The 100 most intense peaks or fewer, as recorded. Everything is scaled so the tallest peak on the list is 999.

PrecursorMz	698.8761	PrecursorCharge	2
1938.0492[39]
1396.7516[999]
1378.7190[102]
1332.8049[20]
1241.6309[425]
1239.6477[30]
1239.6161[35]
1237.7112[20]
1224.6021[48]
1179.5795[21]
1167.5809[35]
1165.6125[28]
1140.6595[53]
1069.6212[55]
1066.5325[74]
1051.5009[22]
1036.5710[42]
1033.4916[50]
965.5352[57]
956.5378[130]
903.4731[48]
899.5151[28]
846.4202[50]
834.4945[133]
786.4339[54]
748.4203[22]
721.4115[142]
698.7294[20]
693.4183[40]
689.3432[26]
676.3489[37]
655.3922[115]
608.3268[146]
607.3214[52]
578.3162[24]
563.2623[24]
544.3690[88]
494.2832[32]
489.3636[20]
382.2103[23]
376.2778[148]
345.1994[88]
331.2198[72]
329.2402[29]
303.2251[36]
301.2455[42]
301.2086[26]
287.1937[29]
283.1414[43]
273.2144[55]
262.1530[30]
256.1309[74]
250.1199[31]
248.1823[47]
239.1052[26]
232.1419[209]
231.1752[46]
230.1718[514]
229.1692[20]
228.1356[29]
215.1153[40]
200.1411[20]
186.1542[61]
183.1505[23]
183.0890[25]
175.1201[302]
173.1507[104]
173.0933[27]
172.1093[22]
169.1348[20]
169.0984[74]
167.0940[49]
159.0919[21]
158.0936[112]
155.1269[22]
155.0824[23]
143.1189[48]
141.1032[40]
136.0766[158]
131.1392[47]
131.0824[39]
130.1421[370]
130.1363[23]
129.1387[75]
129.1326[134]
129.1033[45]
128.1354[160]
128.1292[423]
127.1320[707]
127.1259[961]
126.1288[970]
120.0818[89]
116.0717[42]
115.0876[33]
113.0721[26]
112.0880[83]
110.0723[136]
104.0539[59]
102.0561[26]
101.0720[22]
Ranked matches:
1. [+229.1629]-TYNILMAEGR [very high]
Modified residues: a TMT 6/10/11-plex tag on the N-terminus
Molecular formula: C58[13C]4H102N15[15N]O18S
Calculated monoisotopic mass: 1395.7383 Da
Intensity explained: 69%
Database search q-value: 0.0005
Protein match: Uncharacterized conserved protein (H16_A2268, Q0K9F6)
Precursor neutral mass: 1395.738 Da
Ion assignments: precursor 1396.75 | reporter 126.13 | reporter 127.13 | reporter 127.13 | whole tag 230.17 | reporter 128.13 | reporter 130.14 | y1 175.12 | y2 232.14 | reporter 128.14 | immonium Y 136.08 | b3 608.33 | b4 721.41 | reporter 129.13 | b5 834.49 | y1-NH3 158.09 | immonium R-NH3 112.09 | reporter 129.14 | y9 1066.53 | b1 331.22 | immonium M 104.05 | b6 965.54 | y8 903.47 | reporter 131.14 | whole tag M+1 231.18 | b7 1036.57 | a4 693.42 | y2-NH3 215.12 | y6 676.35 | a1 303.23 | b2 494.28 | b8 1165.61 | immonium E 102.06 | y5 563.26 | reporter 130.14

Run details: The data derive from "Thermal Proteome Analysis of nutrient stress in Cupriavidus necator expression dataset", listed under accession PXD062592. This sample is of Cupriavidus necator H16 origin. The peptides come from proteins digested with trypsin. Data were collected on Q Exactive. Peaks come from MaxQuant's processed lists, in which most multiply charged fragments are given as 1+.